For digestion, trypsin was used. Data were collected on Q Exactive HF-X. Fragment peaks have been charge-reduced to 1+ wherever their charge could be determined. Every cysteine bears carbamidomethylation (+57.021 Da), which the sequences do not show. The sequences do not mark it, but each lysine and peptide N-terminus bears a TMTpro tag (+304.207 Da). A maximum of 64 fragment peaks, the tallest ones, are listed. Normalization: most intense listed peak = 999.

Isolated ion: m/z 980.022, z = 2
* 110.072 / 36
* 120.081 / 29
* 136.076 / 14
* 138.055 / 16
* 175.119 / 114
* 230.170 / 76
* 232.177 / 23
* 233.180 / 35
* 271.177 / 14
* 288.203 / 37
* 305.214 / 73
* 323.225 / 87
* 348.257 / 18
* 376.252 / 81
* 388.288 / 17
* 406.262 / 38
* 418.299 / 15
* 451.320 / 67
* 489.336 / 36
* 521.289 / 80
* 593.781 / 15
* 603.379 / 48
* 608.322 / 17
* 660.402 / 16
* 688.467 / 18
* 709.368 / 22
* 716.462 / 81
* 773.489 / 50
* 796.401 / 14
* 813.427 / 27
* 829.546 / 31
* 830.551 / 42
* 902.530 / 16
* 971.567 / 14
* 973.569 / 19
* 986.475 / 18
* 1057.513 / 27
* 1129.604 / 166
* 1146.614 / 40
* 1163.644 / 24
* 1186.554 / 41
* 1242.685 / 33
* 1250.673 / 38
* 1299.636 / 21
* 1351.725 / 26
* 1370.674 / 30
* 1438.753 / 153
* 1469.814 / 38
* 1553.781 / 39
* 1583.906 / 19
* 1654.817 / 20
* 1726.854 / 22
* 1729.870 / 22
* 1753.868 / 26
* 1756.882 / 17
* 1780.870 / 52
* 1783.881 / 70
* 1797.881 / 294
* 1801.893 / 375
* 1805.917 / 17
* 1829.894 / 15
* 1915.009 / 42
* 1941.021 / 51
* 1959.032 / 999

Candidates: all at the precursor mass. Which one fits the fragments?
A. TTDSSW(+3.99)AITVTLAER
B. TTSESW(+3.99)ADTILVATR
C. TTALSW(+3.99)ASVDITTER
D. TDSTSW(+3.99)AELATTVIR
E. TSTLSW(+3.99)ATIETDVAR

The answer is D. Matched b and y ion counts: 11 for A, 5 for B, 3 for C, 21 for D and 3 for E.

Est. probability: 0.90
Peaks accounted for:
175.12  y1+
271.18  y2-NH3+
288.20  y2+
305.21  tag ion
406.26  b1+
521.29  b2+
608.32  b3+
660.40  y6+
709.37  b4+
773.49  y7+
796.40  b5+
902.53  y8+
973.57  y9+
986.48  b6+
1057.51  b7+
1146.61  y10-NH3+
1163.64  y10+
1186.55  b8+
1250.67  y11+
1299.64  b9+
1351.73  y12+
1370.67  b10+
1438.75  y13+
1553.78  y14+
1959.03  prec+